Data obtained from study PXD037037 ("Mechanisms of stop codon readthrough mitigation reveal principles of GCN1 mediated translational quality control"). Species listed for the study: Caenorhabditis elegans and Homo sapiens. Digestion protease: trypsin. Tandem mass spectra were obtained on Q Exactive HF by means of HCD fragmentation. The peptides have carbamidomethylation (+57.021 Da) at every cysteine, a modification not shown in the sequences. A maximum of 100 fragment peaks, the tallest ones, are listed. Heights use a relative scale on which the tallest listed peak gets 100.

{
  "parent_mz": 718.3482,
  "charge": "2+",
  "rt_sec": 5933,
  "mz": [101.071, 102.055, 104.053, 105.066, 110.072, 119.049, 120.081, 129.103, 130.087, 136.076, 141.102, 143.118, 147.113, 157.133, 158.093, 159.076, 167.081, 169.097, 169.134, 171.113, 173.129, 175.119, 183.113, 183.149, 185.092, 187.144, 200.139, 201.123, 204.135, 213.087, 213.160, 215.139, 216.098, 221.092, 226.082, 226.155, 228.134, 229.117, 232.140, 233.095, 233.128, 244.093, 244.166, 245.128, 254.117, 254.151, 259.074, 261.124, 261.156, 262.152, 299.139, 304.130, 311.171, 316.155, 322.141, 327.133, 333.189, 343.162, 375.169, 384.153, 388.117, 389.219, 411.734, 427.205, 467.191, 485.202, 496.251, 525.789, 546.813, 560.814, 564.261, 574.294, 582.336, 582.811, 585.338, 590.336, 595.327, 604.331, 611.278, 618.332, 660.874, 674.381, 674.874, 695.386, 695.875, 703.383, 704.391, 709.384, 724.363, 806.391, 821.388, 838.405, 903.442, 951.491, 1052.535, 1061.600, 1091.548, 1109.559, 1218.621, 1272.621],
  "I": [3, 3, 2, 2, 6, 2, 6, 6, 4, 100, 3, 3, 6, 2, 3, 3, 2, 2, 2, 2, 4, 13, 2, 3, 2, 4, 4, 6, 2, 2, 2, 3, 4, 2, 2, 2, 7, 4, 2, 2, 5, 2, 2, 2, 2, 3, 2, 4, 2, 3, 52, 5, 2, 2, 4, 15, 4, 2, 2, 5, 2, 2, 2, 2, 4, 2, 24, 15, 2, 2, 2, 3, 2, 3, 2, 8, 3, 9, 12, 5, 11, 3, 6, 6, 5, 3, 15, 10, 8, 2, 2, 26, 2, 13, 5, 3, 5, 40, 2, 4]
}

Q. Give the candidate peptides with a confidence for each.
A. YYGTINLDYASR
Probability correct: 99%
Next best: none

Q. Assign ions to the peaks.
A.
| m/z | ion |
|---|---|
| 136.08 | immonium Y |
| 158.09 | y1-NH3 |
| 159.08 | int(GT) |
| 175.12 | y1 |
| 187.14 | int(TI-CO) |
| 200.14 | int(IN-CO) |
| 201.12 | int(LD-CO) |
| 215.14 | int(TI) |
| 221.09 | int(YG) |
| 228.13 | int(IN) |
| 229.12 | int(LD) |
| 245.13 | y2-NH3 |
| 262.15 | y2 |
| 299.14 | a2 |
| 304.13 | int(YGT-H2O) |
| 322.14 | int(YGT) |
| 327.13 | b2 |
| 333.19 | y3 |
| 343.16 | int(NLD) |
| 384.15 | b3 |
| 467.19 | b4-H2O |
| 485.20 | b4 |
| 496.25 | y4 |
| 611.28 | y5 |
| 724.36 | y6 |
| 838.41 | y7 |
| 951.49 | y8 |
| 1052.54 | y9 |
| 1091.55 | y10-H2O |
| 1109.56 | y10 |
| 1272.62 | y11 |

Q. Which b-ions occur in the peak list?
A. b2, b3 and b4.

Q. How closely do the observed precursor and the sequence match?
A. Calculated m/z: 718.3462; error: +2.7 ppm.

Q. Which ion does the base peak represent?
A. It is immonium Y at m/z 136.076: the immonium ion of tyrosine.